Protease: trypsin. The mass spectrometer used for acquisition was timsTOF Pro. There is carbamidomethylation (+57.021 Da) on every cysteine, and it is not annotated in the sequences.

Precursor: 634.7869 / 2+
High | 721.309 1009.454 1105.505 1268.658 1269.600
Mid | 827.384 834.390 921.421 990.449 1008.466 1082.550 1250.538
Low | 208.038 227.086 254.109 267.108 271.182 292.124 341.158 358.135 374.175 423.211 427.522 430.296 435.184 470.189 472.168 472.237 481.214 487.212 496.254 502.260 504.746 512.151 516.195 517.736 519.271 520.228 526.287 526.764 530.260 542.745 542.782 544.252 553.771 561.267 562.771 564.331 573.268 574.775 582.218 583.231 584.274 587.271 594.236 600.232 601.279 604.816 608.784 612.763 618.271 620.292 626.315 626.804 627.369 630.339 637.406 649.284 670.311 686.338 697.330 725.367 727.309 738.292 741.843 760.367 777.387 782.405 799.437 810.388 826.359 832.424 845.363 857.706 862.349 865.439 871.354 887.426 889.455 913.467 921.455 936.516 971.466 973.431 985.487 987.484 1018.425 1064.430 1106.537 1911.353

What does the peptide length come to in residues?
Its length is 11 residues.

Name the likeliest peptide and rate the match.
YPSSLSNETDR [99%]

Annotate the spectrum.
435.184 -> b4, 472.237 -> internal-PSSLS, 520.228 -> y4, 530.260 -> b5-H2O, 544.252 -> y10-H2O^2, 721.309 -> y6, 834.390 -> y7, 921.421 -> y8, 990.449 -> y9-H2O, 1105.505 -> y10

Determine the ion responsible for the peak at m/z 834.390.
Peak m/z 834.390 -> y7: the last 7 residues (LSNETDR), charge 1+.

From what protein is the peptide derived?
LanC-like protein 2 (Lancl2, Q9JJK2), residues 306 to 316.

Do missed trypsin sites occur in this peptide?
Zero.

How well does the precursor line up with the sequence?
Taking 634.7913 as the calculated m/z, the error equals -6.9 ppm.